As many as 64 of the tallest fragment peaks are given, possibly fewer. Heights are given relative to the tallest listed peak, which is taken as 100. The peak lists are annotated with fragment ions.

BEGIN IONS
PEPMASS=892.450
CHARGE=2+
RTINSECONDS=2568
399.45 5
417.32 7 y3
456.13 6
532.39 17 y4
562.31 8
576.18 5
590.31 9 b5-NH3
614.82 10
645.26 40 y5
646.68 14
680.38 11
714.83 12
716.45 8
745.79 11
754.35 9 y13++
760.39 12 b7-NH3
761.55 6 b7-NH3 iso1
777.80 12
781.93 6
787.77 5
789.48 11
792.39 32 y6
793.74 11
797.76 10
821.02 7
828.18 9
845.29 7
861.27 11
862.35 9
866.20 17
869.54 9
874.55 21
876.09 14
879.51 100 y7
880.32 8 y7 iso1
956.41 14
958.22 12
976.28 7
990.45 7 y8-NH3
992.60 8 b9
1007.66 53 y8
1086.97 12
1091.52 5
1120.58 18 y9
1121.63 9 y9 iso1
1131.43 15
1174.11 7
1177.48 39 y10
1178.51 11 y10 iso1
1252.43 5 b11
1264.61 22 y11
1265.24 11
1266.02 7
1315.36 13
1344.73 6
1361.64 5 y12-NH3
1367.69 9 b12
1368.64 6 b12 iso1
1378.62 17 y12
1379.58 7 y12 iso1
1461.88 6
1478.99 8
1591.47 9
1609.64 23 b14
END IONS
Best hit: YLENSGLQSFLDELR, secure
Modified residues: none
Molecular formula: C79H122N20O27
Monoisotopic mass: 1782.8788 Da
Bond coverage: 12 of 14
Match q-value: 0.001
Protein match: Aconitate hydratase (Tb10.61.2880, Q388J9)
Organism: Trypanosoma brucei
Neutral mass: 1782.885 Da

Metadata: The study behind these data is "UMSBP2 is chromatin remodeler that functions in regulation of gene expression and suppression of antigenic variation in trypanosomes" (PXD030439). Origin (species): Trypanosoma brucei. Sample conditions: material: cell lysate; treatment: affinity pull-down with TbUMSBP2 bait; extract: high-salt eluate, SDS-PAGE gel band, tryptic digest. Enzymatic digestion was performed using trypsin. The spectra come from LTQ Orbitrap, and fragmentation was by CID. Fragments were measured at unit resolution, so match them within 0.5 m/z.